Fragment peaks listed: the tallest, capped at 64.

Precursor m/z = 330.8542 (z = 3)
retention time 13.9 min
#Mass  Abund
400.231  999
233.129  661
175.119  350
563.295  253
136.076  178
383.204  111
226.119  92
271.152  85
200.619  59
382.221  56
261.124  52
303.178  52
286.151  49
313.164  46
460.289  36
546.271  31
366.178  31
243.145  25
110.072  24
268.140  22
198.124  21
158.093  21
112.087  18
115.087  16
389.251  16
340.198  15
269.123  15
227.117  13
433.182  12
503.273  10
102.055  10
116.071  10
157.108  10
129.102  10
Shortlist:
1. RNPYATLR (0.98)
Theoretical neutral mass: 989.5407 Da; Precursor mass error: +0.1 ppm; Bond coverage: 4 of 7; Protein match: Cilia- and flagella-associated protein 141 (CFAP141, Q5VU69); Residues: 43-50; Precursor neutral mass: 989.541 Da
Assignments:
m/z 175.119: y(1)
m/z 389.251: y(3)
m/z 460.289: y(4)
m/z 271.152: b(2)
m/z 157.108: y(1)-H2O
m/z 158.093: y(1)-NH3
m/z 303.178: y(5)-H2O++
m/z 112.087: imm. R-NH3
m/z 136.076: imm. Y

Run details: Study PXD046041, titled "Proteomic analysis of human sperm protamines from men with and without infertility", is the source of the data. The sample under study is from Homo sapiens. The study assesses protamine isoforms and post-translational modifications in human sperm to find how they differ in infertile men with reduced sperm motility or low sperm count. Sperm from fertile normozoospermic men, infertile asthenozoospermic men and infertile oligoasthenoteratozoospermic men were analysed by top-down and bottom-up LC-MS. These bottom-up runs digest gel-isolated protamine bands with trypsin, chymotrypsin or elastase. Hypotonic sperm lysis, reduction/alkylation, HCl acid extraction and TCA precipitation of protamines; SDS-PAGE protamine 1/2 bands digested with trypsin, chymotrypsin or elastase; nanoLC C18 30 min gradient, Orbitrap Fusion Lumos data-dependent MS/MS. Experimental condition: material: sperm; extract: acid-extracted protamines, gel bands of protamine 1 and 2. Cleaved with trypsin. Mass spectrometer: Orbitrap Fusion Lumos.